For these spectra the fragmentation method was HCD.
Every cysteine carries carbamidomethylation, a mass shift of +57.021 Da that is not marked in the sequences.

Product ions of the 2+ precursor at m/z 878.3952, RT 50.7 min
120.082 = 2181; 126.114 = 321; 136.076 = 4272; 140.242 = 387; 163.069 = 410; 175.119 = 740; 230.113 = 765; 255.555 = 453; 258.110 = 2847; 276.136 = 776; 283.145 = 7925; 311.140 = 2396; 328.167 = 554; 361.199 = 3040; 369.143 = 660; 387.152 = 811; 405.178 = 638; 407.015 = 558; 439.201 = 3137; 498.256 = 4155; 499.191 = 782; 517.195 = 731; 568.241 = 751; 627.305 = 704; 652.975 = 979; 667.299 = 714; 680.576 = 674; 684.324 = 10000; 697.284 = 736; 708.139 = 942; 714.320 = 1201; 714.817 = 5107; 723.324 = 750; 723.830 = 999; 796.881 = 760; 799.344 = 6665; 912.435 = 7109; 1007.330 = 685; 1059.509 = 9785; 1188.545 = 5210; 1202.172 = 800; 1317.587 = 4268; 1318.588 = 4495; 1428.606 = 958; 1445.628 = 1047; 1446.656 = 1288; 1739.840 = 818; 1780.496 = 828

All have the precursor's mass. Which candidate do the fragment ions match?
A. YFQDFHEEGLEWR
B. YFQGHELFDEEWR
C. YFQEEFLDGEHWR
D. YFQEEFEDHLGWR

Candidate C. The matched b and y ions number 7 for A, 7 for B, 16 for C and 12 for D.

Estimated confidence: 0.99
What each peak is: imm. F = 120.082, imm. Y = 136.076, y1 = 175.119, internal-QE-CO = 230.113, internal-QE = 258.110, internal-FQ = 276.136, a2 = 283.145, b2 = 311.140, y2 = 361.199, internal-QEE-H2O = 369.143, internal-QEE = 387.152, internal-FQE = 405.178, b3 = 439.201, y3 = 498.256, b4 = 568.241, y4 = 627.305, y5-NH3 = 667.299, y5 = 684.324, b5 = 697.284, y11-H2O^2 = 714.320, y11-NH3^2 = 714.817, y11^2 = 723.324, y11^2 iso1 = 723.830, y6 = 799.344, y7 = 912.435, y8 = 1059.509, y9 = 1188.545, y10 = 1317.587, y10 iso1 = 1318.588, y11-NH3 = 1428.606, y11 = 1445.628